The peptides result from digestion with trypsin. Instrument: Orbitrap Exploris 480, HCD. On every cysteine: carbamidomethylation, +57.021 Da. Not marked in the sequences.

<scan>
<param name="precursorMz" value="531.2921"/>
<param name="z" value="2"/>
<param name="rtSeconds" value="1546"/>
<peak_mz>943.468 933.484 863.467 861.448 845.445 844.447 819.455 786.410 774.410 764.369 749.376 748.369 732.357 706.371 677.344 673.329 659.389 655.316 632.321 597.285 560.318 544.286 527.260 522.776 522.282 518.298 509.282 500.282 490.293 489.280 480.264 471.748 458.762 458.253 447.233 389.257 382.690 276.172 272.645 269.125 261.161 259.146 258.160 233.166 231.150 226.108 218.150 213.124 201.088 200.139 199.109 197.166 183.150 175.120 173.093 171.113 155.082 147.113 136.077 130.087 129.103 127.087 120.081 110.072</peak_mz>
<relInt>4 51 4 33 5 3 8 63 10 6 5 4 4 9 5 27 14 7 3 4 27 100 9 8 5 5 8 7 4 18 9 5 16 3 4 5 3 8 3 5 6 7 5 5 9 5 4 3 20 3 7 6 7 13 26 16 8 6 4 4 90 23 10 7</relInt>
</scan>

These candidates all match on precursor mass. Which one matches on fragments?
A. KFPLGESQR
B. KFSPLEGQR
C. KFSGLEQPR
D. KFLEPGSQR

Answer: D
Matching b and y ions: 4 for A, 4 for B, 4 for C and 10 for D.

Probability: 99%
Identified fragments:
- 120.08: immonium F
- 127.09: internal PG-CO
- 155.08: internal PG
- 175.12: y1
- 233.17: internal FL-CO
- 258.16: b2-H2O
- 259.15: b2-NH3
- 261.16: internal FL
- 272.65: y5^2
- 276.17: b2
- 389.26: b3
- 447.23: y4
- 518.30: b4
- 522.28: p-H2O^2
- 522.78: p-NH3^2
- 527.26: y5-NH3
- 544.29: y5
- 655.32: y6-H2O
- 673.33: y6
- 786.41: y7
- 933.48: y8